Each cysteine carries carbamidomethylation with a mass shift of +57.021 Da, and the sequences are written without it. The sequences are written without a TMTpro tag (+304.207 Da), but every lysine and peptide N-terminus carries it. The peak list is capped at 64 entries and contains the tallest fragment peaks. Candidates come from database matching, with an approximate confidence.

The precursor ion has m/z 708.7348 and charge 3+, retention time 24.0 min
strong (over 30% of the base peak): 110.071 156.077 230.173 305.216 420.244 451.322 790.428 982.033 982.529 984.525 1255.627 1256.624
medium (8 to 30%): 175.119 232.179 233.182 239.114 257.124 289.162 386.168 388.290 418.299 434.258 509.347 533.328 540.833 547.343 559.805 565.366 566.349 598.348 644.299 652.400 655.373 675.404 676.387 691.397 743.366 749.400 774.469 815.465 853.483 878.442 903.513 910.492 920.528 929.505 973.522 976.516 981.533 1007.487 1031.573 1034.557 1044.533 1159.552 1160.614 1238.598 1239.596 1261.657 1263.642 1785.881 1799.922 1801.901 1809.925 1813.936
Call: DIKDDNYSNK
Confidence: 90%
Precursor error: +6.8 ppm | Backbone bonds with an ion: 9 of 9 | Protein: Mitochondrial ribonuclease P catalytic subunit (PRORP, O15091) | Position in protein: 291-300 | Organism: Homo sapiens | Precursor neutral mass: 2123.183 Da | Residues the ladder does not order: none
Annotation: y1+ (451.322), y2+ (565.366), y3+ (652.400), y4+ (815.465), y5+ (929.505), y6+ (1044.533), y7+ (1159.552), b1+ (420.244), b2+ (533.328), b4++ (540.833), b5++ (598.348), b6++ (655.373), cleaved tag (305.216)

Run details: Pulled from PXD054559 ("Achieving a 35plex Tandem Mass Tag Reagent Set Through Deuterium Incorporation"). The sample under study is from Homo sapiens. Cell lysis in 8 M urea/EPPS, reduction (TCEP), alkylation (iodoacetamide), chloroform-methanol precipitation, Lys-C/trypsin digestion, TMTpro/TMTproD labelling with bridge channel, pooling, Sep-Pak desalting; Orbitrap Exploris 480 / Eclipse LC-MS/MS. The sample: material: cells. The proteins had been digested by trypsin. Fragmentation by HCD.